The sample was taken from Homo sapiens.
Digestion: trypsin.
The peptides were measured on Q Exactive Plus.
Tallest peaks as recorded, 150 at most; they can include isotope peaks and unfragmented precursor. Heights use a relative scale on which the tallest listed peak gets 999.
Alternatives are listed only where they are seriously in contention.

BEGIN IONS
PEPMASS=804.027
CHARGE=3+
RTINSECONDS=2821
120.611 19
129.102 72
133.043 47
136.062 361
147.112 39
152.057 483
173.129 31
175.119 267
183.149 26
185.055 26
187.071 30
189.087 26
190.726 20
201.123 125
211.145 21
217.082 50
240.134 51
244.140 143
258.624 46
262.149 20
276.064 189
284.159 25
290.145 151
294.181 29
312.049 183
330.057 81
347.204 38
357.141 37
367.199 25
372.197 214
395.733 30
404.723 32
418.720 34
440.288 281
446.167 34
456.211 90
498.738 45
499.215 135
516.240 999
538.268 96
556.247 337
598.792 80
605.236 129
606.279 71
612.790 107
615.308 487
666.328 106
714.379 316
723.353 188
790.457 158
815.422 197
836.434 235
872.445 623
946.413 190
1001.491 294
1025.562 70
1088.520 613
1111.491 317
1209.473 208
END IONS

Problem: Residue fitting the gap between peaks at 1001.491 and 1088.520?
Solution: The step is 87.029; serine (S) has residue mass 87.032 and matches it.

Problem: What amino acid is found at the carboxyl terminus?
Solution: Arginine, R.

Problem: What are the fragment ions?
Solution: 133.043: immonium C(cam); 173.129: internal-IS-CO; 175.119: y1; 187.071: internal-EG; 189.087: internal-SE-CO; 201.123: internal-IS; 217.082: internal-SE; 244.140: b2; 258.624: y4(2+); 276.064: internal-C(cam)D; 290.145: y2; 372.197: b3; 418.720: b9-H3PO4(2+); 446.167: internal-GLC(cam)D; 498.738: b10-H3PO4(2+); 499.215: y4-NH3; 516.240: y4; 538.268: b5-H3PO4; 556.247: b11-H3PO4(2+); 605.236: b11(2+); 612.790: b12-H3PO4(2+); 615.308: y5; 666.328: b7-H3PO4; 714.379: y6; 723.353: b8-H3PO4; 815.422: y7; 836.434: b9-H3PO4; 872.445: y8; 1001.491: y9; 1088.520: y10; 1111.491: b11-H3PO4; 1209.473: b11

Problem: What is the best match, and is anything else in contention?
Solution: SRQPS(ph)GAGLC(cam)DISEGTVVPEDR
Confidence in the match: 0.95

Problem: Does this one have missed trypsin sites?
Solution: Uncut after R2; total 1.